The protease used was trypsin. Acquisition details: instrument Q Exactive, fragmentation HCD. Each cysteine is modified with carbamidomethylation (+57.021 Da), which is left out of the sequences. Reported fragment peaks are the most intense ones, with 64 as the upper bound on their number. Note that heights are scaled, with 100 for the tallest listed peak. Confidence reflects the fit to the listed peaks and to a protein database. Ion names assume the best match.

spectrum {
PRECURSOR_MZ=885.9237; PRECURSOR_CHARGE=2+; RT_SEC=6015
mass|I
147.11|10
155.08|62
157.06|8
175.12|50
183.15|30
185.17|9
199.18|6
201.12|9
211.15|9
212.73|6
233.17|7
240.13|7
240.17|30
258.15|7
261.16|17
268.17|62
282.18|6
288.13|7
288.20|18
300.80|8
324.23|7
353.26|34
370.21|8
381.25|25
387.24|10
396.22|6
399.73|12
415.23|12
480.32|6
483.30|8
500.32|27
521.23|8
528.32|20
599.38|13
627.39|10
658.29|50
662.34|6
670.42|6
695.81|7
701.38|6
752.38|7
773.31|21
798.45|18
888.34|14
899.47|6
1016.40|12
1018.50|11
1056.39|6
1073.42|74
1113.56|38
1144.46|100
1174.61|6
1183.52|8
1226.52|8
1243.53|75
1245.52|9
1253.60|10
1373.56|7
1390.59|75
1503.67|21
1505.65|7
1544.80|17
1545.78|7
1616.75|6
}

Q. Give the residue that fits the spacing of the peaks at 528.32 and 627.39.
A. The step is 99.07; valine (V) has residue mass 99.07 and matches it.

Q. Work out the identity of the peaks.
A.
y9: 1144.46
y10: 1243.53
y11: 1390.59
y8: 1073.42
b3: 268.17
b2: 155.08
y4: 658.29
y1: 175.12
b11: 1113.56
a4: 353.26
a3: 240.17
internal-PI-CO: 183.15
a5: 500.32
b4: 381.25
y5: 773.31
y12: 1503.67
b5: 528.32
internal-LF: 261.16
y6: 888.34
y7: 1016.40
b6: 627.39
internal-PI: 211.15
y3: 521.23
y11-NH3: 1373.56
y11++: 695.81
internal-PIL: 324.23
internal-LF-CO: 233.17
y13: 1616.75
y8-NH3: 1056.39

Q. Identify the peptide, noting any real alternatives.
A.
* GPILFVAGQDDHCWR | 99%

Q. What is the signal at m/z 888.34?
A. The peak at m/z 888.34 comes from y6, that is, the last 6 residues (DDHCWR), charge 1+.

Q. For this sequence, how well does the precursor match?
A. The mass error is +1.2 ppm, as the calculated m/z is 885.9227.

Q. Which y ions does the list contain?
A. y1, y3, y4, y5, y6, y7, y8, y9, y10, y11, y12 and y13.

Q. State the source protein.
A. Acyl-CoA thioesterase 4 (Acot4, D3ZIQ1), residues 386 to 400.